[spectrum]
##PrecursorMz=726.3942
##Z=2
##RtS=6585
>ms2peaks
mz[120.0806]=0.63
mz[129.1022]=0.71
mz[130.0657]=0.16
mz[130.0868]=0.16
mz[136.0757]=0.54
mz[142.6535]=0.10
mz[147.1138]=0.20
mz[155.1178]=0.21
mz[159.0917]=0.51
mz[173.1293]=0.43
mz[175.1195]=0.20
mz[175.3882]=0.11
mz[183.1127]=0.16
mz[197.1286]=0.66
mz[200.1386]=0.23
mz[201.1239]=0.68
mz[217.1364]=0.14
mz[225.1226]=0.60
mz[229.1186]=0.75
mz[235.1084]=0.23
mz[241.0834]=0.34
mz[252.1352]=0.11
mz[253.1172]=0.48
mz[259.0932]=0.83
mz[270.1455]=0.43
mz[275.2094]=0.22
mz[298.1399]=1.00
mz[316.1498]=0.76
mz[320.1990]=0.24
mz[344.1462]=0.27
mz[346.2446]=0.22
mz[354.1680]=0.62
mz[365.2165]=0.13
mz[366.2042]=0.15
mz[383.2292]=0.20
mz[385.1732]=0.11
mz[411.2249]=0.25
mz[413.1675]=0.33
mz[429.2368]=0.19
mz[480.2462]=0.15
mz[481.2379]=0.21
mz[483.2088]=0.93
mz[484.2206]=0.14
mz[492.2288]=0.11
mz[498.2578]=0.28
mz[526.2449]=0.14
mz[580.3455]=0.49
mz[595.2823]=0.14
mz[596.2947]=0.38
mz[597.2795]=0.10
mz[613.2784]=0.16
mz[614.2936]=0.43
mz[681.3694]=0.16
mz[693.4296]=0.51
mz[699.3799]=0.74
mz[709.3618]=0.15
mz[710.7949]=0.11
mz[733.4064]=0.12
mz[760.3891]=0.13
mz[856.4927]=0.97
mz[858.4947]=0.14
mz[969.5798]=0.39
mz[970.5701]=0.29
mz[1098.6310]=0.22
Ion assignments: 147.1138 -> y1, 275.2094 -> y2, 346.2446 -> y3, 580.3455 -> y5, 693.4296 -> y6, 856.4927 -> y7, 969.5798 -> y8, 1098.6310 -> y9, 225.1226 -> b2, 354.1680 -> b3, 483.2088 -> b4, 596.2947 -> b5, 129.1022 -> y1-H2O, 130.0868 -> y1-NH3, 197.1286 -> a2, 120.0806 -> imm F, 136.0757 -> imm Y
Ranked matches:
* (pyro)-QIEELYLSFAKK (prob. 0.99)
PTMs: cyclisation to pyroglutamate on the N-terminus
Molecular formula: C69H106N14O20
Theoretical neutral mass: 1450.7708 Da
Precursor error: +2.1 ppm
Cleavages seen: 9 of 11
Observed mass: 1450.774 Da

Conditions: Digestion enzyme: trypsin. Note that the instrument was Q Exactive HF.